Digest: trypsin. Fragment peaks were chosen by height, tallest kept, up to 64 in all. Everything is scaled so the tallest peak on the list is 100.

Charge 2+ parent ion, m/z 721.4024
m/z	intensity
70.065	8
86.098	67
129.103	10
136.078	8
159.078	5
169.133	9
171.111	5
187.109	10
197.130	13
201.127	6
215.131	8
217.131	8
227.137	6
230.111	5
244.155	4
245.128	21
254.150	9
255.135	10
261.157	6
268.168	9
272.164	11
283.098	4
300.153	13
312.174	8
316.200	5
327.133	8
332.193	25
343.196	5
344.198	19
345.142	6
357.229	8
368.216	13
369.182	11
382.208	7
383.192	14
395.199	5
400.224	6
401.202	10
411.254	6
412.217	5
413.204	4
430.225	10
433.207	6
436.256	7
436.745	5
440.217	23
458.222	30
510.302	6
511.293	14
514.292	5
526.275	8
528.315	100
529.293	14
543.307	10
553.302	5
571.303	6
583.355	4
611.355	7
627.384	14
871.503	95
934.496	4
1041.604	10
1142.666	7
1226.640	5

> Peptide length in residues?
A total of 14 residues.

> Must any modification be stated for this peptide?
No, none.

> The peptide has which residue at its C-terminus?
That is lysine (K).

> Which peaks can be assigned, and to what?
  261.157 y2+ +NK
  332.193 y3+ +A
  528.315 y5+ +PV
  627.384 y6+ +V
  871.503 y8+ +PF
  436.256 y8++
  1041.604 y10+ +GL
  1142.666 y11+ +T
  300.153 b3+ +ADI
  401.202 b4+ +T
  458.222 b5+ +G
  571.303 b6+ +L
  129.103 y1-H2O+
  511.293 y5-NH3+
  383.192 b4-H2O+
  440.217 b5-H2O+
  553.302 b6-H2O+
  159.078 a2+
  272.164 a3+
  430.225 a5+
  543.307 a6+
  169.133 VP-CO internal
  171.111 GL internal
  197.130 VP internal
  217.131 PF-CO internal
  245.128 PF internal
  268.168 GLP internal
  344.198 PFV internal
  382.208 PVAN internal
  611.355 PFVPVA internal
  70.065 immonium P
  86.098 immonium L/I

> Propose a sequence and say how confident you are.
ADITGLPFVPVANK
Estimated confidence: high

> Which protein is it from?
fumarate hydratase (LOC724321, A0A7M7MPS0), residues 298 to 311.